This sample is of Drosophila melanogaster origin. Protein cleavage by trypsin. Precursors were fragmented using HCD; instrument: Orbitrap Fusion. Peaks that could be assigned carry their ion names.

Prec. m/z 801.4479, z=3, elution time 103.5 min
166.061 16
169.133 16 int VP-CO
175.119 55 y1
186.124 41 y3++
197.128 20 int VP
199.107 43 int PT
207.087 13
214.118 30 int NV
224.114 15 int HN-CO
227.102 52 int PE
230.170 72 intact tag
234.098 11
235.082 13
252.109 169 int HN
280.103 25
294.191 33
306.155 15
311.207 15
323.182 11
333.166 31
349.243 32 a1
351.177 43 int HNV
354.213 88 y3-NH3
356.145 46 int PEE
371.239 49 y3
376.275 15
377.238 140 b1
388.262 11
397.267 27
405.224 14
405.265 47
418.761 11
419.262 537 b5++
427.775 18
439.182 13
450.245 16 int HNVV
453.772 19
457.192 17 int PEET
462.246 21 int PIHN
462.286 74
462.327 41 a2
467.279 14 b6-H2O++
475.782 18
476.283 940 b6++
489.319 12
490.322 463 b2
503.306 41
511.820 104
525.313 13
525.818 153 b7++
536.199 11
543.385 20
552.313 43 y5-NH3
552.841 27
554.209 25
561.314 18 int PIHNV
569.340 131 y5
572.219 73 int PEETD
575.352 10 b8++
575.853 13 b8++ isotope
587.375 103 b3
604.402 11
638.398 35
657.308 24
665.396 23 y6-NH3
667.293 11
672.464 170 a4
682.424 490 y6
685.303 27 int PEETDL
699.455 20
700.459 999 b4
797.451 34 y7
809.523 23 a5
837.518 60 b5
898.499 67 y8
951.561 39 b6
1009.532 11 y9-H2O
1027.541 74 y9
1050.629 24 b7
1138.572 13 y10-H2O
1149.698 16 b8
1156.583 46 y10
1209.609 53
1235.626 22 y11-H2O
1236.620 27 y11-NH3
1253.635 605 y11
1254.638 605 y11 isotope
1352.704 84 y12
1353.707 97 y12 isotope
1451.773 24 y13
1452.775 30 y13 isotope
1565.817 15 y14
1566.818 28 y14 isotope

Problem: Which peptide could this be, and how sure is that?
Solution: [+229.1629]-FIPIHNVVPEETDLPTPVR (0.99)

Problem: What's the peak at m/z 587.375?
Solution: m/z 587.375, ion b3, the first 3 residues (FIP), charge 1+.

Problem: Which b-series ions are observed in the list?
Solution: b1, b2, b3, b4, b5, b6, b7 and b8.

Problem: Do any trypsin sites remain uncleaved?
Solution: Zero missed sites.

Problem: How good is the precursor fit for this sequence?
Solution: The deviation from the calculated m/z of 801.4476 is +0.4 ppm.